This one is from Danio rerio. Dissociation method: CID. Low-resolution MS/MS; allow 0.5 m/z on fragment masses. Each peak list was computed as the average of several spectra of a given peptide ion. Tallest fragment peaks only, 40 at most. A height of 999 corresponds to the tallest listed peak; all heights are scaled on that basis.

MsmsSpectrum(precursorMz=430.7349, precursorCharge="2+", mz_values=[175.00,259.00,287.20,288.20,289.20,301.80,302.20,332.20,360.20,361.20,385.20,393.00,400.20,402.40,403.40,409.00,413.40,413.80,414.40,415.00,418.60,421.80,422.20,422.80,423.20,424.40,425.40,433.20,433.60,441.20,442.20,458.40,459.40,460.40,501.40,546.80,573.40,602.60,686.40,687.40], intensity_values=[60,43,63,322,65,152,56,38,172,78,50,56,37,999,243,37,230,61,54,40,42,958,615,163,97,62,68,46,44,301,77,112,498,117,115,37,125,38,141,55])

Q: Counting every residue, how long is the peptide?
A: Residue count: 7.

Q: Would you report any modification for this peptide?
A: The answer is yes: cyclisation to pyroglutamate on Q1.

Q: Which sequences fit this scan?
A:
1) Q[Gln->pyro-Glu]FTVNLR 0.95

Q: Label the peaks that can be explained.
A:
| m/z | ion |
|---|---|
| 175.00 | y1 +R |
| 288.20 | y2 +L |
| 402.40 | y3 +N |
| 501.40 | y4 +V |
| 301.80 | y5^2 +T |
| 360.20 | b3 +Q[Gln->pyro-Glu]FT |
| 459.40 | b4 +V |
| 573.40 | b5 +N |
| 686.40 | b6 +L |
| 385.20 | y3-17 |
| 441.20 | b4-18 |
| 332.20 | a3 |
| 421.80 | parent-18^2 |
| 403.40 | y3 isotope |
| 460.40 | b4 isotope |
| 687.40 | b6 isotope |